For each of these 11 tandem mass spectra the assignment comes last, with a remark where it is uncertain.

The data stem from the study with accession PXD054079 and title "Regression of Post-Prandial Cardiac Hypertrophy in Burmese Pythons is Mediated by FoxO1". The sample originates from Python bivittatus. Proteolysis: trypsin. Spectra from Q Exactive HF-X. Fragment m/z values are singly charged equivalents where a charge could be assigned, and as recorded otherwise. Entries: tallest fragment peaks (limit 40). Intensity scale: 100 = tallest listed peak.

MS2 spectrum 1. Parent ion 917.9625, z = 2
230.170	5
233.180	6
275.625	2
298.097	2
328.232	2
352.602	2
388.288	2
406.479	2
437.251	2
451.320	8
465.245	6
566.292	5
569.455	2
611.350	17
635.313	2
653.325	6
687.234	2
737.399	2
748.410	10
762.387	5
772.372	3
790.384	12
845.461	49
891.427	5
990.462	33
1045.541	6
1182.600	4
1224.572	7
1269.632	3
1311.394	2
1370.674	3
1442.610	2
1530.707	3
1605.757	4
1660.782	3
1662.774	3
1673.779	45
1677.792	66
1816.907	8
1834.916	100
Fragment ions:
a1 437.25
y1 451.32
b1 465.25
b2 566.29
y2 611.35
b3 653.33
y3 748.41
a4 762.39
b4-18 772.37
b4 790.38
y4 845.46
b6 990.46
y6 1045.54
y7 1182.60
b8 1224.57
y8 1269.63
y9 1370.67
parent 1834.92
What it could be:
1. [+304.2071]-C[+57.0215]TSHEAPHC[+57.0215]K[+304.2071] [99%]
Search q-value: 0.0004; Protein: Four and a half LIM domains protein 1 (FHL1, A0A9F2NR56); Location: 109-118

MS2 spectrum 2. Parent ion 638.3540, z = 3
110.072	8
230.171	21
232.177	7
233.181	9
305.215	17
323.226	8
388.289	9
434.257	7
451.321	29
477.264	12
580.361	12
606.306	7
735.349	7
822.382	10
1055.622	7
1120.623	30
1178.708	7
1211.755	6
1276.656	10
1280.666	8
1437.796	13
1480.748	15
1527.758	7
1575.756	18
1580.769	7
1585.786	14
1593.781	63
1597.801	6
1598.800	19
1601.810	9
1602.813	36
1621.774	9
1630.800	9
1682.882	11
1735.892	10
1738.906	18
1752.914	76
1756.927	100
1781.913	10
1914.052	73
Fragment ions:
intact tag 305.22
y1 451.32
b2 477.26
y2 580.36
b3 606.31
b4 735.35
b5 822.38
y7 1178.71
What it could be:
1. [+304.2071]-GDEESIREIEK[+304.2071] [90%]
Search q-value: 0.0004; Protein: Leucine-rich PPR motif-containing protein, mitochondrial (LRPPRC, A0A9F2NB06); Location: 1135-1145

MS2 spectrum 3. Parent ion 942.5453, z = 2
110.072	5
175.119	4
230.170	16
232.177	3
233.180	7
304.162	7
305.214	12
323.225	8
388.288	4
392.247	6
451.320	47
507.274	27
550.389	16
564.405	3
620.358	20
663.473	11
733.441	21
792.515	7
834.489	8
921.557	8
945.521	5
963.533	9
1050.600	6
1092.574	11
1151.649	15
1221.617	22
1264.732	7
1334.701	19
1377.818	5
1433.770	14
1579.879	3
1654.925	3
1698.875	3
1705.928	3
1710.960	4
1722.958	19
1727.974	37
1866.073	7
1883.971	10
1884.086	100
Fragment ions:
intact tag 305.21
b1 392.25
y1 451.32
b2 507.27
y2 550.39
b3 620.36
y3 663.47
b4 733.44
y4 792.52
b5 834.49
y5 921.56
b6-18 945.52
b6 963.53
y6 1050.60
b7 1092.57
y7 1151.65
b8 1221.62
y8 1264.73
b9 1334.70
y9 1377.82
b10 1433.77
parent 1884.09
What it could be:
1. [+304.2071]-SDIITEEELVK[+304.2071] [99%]
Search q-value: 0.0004; Protein: carbonyl reductase (NADPH) (LOC103066276, A0A9F2N6T7); Location: 159-169

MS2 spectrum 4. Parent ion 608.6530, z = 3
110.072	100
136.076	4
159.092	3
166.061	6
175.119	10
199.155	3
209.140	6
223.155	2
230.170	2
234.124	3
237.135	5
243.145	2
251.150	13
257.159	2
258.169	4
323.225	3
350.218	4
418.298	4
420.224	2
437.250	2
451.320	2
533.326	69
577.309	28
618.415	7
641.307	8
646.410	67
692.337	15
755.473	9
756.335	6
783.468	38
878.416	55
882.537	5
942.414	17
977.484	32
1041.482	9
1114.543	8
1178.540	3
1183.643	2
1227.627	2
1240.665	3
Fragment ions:
imm(H) 110.07
imm(Y) 136.08
imm(W) 159.09
y1 175.12
int. HV-28 209.14
int. IH-28 223.16
int. HV 237.14
int. IH 251.15
y2-17 257.16
int. IHV 350.22
b1 418.30
y3-17 420.22
y3 437.25
b2 533.33
y5-64 577.31
a3 618.42
y5 641.31
b3 646.41
y6-64 692.34
a4 755.47
y6 756.34
b4 783.47
y7-64 878.42
b5 882.54
y7 942.41
y8-64 977.48
y8 1041.48
y9-64 1114.54
y9 1178.54
b7 1183.64
y10-64 1227.63
b8 1240.67
What it could be:
1. [+304.2071]-LDIHVWDGM[+15.9949]YVR [99%]
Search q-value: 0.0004; Protein: Phospholipase A2 inhibitor LNF2-like (LOC103065631, A0A9F2WIF5); Location: 78-89

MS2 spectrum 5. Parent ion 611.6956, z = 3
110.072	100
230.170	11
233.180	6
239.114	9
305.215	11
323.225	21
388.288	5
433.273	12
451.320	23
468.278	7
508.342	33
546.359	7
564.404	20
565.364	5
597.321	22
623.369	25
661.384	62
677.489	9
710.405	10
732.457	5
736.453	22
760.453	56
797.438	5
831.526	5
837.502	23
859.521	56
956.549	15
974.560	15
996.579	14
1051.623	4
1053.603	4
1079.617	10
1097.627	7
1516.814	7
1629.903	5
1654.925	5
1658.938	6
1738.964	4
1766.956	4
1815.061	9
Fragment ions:
imm(H) 110.07
int. HT 239.11
intact tag 305.22
b1 433.27
y1 451.32
y2 508.34
b2 546.36
y3 623.37
b3 661.38
a4 732.46
y4 736.45
b4 760.45
a5 831.53
y5 837.50
b5 859.52
y6-18 956.55
y6 974.56
b6 996.58
b7-18 1079.62
b7 1097.63
What it could be:
1. [+304.2071]-QLDVVHTLDGK[+304.2071] [99%]
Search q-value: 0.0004; Protein: E3 UFM1-protein ligase 1 (UFL1, A0A9F2R144); Location: 44-54

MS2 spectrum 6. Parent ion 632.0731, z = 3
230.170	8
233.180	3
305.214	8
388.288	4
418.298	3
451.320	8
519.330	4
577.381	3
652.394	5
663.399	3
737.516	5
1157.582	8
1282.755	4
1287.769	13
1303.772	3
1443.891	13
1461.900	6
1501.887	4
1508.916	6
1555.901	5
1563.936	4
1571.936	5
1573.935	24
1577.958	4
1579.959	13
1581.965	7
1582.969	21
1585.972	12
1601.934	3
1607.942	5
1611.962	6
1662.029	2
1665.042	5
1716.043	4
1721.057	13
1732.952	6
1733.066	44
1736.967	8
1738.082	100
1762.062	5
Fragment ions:
intact tag 305.21
b1 418.30
y1 451.32
b7 1443.89
What it could be:
1. [+304.2071]-IQK[+304.2071]ISQHK[+304.2071] [50%]
2. none of these [50%]

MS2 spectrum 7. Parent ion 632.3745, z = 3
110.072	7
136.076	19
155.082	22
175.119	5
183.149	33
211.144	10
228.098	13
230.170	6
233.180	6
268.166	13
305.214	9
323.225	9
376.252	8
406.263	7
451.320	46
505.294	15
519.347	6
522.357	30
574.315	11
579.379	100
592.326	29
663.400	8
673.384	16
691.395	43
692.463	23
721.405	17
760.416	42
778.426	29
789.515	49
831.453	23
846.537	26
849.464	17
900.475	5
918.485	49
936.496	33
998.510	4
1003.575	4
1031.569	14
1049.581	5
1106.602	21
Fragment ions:
int. GP 155.08
int. PL-28 183.15
int. PL 211.14
int. LGP 268.17
intact tag 305.21
b1 376.25
y1 451.32
b2 505.29
y2 522.36
b3-18 574.32
y3 579.38
b3 592.33
a4 663.40
b4-18 673.38
b4 691.40
y4 692.46
b5-18 760.42
b5 778.43
y5 789.52
b6-18 831.45
y6 846.54
b6 849.46
b7-18 918.49
b7 936.50
b8-18 1031.57
b8 1049.58
b9 1106.60
What it could be:
1. [+304.2071]-AESVSASLGPLGAK[+304.2071] [99%]
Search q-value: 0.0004; Protein: Nestin (NES, A0A9F2R6X5); Location: 381-394

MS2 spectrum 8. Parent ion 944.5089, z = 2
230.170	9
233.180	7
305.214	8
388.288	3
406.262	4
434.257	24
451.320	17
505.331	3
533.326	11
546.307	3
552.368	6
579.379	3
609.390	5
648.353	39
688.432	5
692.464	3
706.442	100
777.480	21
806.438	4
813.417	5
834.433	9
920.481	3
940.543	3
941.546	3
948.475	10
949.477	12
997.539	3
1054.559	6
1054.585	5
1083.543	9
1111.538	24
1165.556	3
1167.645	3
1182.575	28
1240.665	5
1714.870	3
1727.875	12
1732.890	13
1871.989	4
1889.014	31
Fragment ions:
intact tag 305.21
a1 406.26
b1 434.26
y1 451.32
a2 505.33
b2 533.33
y2 552.37
y3 609.39
b3 648.35
y4-18 688.43
y4 706.44
y5 777.48
a4 806.44
b4 834.43
a5 920.48
y6 940.54
b5 948.48
b5 M+1 949.48
y7 1054.59
a6 1083.54
b6 1111.54
b7-17 1165.56
b7 1182.58
y8 1240.67
What it could be:
1. [+304.2071]-EVDWNYAPGTK[+304.2071] [99%]
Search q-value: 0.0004; Protein: Ceruloplasmin-like (LOC103065273, A0A9F2RBC3); Location: 30-40

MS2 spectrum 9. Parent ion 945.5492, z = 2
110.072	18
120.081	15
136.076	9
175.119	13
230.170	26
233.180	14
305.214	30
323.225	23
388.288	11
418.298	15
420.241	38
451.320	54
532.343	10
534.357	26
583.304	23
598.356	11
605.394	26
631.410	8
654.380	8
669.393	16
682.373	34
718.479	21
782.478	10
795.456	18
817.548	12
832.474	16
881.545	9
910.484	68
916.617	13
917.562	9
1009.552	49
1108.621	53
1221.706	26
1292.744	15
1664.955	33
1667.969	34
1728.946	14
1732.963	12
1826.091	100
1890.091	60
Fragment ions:
imm(Y) 136.08
intact tag 305.21
b1 420.24
y1 451.32
y2-64 534.36
b2 583.30
y2 598.36
y3-64 605.39
a3 654.38
y3 669.39
b3 682.37
y4-64 718.48
y4 782.48
b4 795.46
y5-64 817.55
y5 881.55
b5 910.48
y6-64 916.62
b6 1009.55
b7 1108.62
b8 1221.71
b9 1292.74
parent 1890.09
What it could be:
1. [+304.2071]-DYVLDVVLAM[+15.9949]K[+304.2071] [99%]
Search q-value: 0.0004; Protein: Uncharacterized protein LOC103049227 isoform X1 (LOC103049227, A0A9F2N721); Location: 425-435

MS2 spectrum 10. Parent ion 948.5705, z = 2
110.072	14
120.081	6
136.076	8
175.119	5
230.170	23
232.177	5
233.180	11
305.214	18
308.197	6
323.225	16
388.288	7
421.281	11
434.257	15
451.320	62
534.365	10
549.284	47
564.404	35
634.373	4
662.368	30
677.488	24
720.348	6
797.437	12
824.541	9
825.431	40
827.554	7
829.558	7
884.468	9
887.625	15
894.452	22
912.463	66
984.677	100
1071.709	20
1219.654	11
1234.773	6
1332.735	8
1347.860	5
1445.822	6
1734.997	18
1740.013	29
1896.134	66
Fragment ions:
imm(Y) 136.08
intact tag 305.21
int. PPI 308.20
int. PPII 421.28
b1 434.26
y1 451.32
int. PPIII 534.37
b2 549.28
y2 564.40
a3 634.37
b3 662.37
y3 677.49
a4 797.44
b4 825.43
a5 884.47
y5 887.63
b5-18 894.45
b5 912.46
y6 984.68
y7 1071.71
b8 1219.65
y8 1234.77
b9 1332.74
y9 1347.86
b10 1445.82
parent 1896.13
What it could be:
1. [+304.2071]-EDLYSPPIIIK[+304.2071] [99%]
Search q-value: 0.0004; Protein: Dysferlin (DYSF, A0A9F2N8G5); Location: 1401-1411

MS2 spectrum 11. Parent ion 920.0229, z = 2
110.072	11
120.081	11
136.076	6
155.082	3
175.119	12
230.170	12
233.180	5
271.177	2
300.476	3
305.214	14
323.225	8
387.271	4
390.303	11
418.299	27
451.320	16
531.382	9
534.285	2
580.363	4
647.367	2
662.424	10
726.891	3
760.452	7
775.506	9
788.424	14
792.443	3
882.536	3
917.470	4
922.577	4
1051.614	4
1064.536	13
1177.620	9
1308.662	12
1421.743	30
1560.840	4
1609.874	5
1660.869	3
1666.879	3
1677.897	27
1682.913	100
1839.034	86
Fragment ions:
imm(F) 120.08
y1 175.12
y2-17 271.18
intact tag 305.21
y3 387.27
a1 390.30
b1 418.30
b2 531.38
b3 662.42
b4 775.51
y7 788.42
y8 917.47
b5 922.58
b6 1051.61
y9 1064.54
y10 1177.62
y11 1308.66
y12 1421.74
parent 1839.03
What it could be:
1. [+304.2071]-ILMIFEGTNEVLR [99%]
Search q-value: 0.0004; Protein: Complex I assembly factor ACAD9, mitochondrial (ACAD9, A0A9F2R193); Location: 413-425